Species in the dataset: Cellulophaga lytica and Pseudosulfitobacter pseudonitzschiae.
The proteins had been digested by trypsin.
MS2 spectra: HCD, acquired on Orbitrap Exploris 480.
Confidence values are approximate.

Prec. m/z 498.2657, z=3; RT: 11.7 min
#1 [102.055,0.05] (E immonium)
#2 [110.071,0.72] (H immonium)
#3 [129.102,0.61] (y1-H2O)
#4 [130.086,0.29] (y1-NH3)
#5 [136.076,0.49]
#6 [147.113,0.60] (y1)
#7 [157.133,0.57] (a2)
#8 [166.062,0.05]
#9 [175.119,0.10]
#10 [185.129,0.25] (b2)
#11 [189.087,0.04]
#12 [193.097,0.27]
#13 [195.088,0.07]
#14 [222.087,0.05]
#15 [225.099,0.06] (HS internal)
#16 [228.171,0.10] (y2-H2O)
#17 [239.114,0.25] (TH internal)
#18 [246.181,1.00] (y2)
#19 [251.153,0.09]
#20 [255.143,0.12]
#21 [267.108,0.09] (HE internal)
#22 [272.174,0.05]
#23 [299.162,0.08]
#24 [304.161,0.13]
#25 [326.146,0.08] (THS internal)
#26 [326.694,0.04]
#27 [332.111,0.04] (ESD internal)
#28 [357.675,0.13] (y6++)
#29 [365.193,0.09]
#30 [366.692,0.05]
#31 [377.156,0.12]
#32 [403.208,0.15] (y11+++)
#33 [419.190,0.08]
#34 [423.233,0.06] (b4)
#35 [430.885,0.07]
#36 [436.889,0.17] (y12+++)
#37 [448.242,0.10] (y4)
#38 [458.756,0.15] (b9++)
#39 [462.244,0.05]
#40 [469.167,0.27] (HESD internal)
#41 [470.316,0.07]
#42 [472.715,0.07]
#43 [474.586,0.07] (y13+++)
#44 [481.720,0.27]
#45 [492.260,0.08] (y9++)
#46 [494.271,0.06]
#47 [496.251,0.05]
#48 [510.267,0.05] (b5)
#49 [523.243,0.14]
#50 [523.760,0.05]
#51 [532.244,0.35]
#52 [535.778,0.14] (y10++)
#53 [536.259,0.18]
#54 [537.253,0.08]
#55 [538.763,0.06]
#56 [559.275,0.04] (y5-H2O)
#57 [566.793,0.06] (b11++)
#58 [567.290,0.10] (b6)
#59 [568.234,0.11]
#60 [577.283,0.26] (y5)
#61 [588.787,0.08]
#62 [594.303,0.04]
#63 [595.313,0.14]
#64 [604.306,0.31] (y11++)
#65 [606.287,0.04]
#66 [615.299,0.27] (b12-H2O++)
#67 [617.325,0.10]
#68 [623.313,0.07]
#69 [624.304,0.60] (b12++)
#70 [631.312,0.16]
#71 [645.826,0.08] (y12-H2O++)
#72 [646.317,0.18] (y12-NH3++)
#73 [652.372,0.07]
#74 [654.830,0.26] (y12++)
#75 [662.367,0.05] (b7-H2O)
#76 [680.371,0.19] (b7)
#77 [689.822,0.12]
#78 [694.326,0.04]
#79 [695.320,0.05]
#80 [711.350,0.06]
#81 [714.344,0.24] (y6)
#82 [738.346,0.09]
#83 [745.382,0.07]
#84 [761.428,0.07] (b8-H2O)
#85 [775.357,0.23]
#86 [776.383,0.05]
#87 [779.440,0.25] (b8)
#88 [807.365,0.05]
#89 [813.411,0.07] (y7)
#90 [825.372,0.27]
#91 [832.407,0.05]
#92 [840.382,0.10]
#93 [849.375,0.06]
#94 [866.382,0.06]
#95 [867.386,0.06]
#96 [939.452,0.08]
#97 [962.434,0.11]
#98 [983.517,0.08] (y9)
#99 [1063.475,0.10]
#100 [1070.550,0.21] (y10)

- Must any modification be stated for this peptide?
  No.

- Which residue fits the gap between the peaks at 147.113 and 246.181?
  Subtraction gives 99.068, which matches the residue mass of valine (V) (99.068).

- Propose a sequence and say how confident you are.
  ALTHSGLVHESDVK
Estimated confidence: very strong